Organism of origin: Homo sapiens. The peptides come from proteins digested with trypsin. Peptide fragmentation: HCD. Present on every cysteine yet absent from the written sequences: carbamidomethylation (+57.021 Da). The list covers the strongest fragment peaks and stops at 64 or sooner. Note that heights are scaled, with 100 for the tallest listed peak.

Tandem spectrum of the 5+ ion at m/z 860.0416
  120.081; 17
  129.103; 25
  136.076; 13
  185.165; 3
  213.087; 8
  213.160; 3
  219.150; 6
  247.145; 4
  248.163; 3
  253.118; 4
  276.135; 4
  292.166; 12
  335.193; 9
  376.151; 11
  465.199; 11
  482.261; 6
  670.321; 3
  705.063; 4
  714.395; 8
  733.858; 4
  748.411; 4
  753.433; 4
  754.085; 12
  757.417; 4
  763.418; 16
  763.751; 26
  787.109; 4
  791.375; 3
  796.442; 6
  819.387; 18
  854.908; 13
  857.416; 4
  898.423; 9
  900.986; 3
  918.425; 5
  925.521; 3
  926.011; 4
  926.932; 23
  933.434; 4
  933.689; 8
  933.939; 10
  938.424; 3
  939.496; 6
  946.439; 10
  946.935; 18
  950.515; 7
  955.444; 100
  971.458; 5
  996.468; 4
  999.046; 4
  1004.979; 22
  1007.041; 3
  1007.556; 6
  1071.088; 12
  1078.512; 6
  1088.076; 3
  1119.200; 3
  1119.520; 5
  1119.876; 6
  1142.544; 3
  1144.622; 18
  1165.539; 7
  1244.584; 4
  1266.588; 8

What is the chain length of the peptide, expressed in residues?
Residue count: 40.

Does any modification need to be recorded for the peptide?
No modification to report.

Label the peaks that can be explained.
248.163 is y_2; 335.193 is y_3; 482.261 is y_4; 857.416 is y_7; 971.458 is y_8; 1165.539 is y_10; 1266.588 is y_11; 733.858 is y_13^2; 819.387 is y_15^2; 854.908 is y_16^2; 898.423 is y_17^2; 926.932 is y_18^2; 955.444 is y_19^2; 1004.979 is y_20^2; 670.321 is y_20^3; 1078.512 is y_21^2; 1142.544 is y_23^2; 292.166 is b_2; 753.433 is b_6; 939.496 is b_8; 900.986 is b_15^2; 950.515 is b_16^2; 1071.088 is b_19^2; 714.395 is b_19^3; 1144.622 is b_20^2; 763.418 is b_20^3; 796.442 is b_21^3; 129.103 is y_1-H2O; 918.425 is y_18-NH3^2; 946.439 is y_19-H2O^2; 946.935 is y_19-NH3^2; 996.468 is y_20-NH3^2; 185.165 is int(LV-CO); 213.160 is int(LV); 219.150 is int(FV-CO); 247.145 is int(FV); 276.135 is int(GAF); 120.081 is Imm-F; 136.076 is Imm-Y; 763.751 is b_20^3+i

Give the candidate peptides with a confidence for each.
YKSFKVADEAEKYKLVLGAFVGGSAGNSLTGHNNNFFSTK
Estimated confidence: secure
Not ruled out: none in contention

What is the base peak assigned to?
m/z 955.444 is identified as y_19^2, representing the last 19 residues (GGSAGNSLTGHNNNFFSTK), charge 2+.

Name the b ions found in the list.
b2, b6, b8, b15, b16, b19, b20 and b21.